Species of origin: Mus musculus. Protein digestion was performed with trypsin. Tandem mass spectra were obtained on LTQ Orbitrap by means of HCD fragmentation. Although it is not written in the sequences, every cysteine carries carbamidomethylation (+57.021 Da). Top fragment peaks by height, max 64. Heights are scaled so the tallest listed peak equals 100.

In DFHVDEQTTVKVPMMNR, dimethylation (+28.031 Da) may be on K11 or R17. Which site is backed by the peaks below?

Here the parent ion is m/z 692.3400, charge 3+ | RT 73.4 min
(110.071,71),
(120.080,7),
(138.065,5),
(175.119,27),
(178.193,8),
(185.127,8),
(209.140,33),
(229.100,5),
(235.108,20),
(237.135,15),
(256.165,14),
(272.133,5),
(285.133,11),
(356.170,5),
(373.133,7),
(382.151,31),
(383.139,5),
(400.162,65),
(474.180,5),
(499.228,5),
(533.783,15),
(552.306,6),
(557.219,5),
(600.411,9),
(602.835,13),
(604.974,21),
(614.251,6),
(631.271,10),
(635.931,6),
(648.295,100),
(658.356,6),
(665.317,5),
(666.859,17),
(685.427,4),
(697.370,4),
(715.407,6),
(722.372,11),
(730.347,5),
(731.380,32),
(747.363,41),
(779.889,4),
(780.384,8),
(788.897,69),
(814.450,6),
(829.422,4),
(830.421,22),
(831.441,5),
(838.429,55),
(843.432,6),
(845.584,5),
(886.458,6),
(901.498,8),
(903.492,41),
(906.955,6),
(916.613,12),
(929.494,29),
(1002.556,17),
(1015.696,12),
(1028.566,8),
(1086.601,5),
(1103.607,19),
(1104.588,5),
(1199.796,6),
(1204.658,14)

The peptide is DFHVDEQTTVK[Dimethyl]VPMMNR, with the modification on K11. Take y1+ at 175.119, y5+ at 648.295 and y6+ at 747.363: this evidence fits K11 and not R17.

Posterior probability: 90%
Marked peaks: y1+ = 175.119, y5+ = 648.295, y6+ = 747.363, y7+ = 903.492, y8+ = 1002.556, y9+ = 1103.607, y9++ = 552.306, y10+ = 1204.658, y10++ = 602.835, y11++ = 666.859, y12++ = 731.380, y13++ = 788.897, y14++ = 838.429, y15++ = 906.955, y15+++ = 604.974, b3+ = 400.162, b4+ = 499.228, b5+ = 614.251, y2-NH3+ = 272.133, y5-NH3+ = 631.271, y6-NH3+ = 730.347, y7-NH3+ = 886.458, y12-H2O++ = 722.372, y13-H2O++ = 779.889, y13-NH3++ = 780.384, y14-H2O++ = 829.422, b3-H2O+ = 382.151, a2+ = 235.108, int HV-CO = 209.140, int PM = 229.100, int HV = 237.135, int FH = 285.133, int DEQ = 373.133, int DEQT = 474.180, imm H = 110.071, imm F = 120.080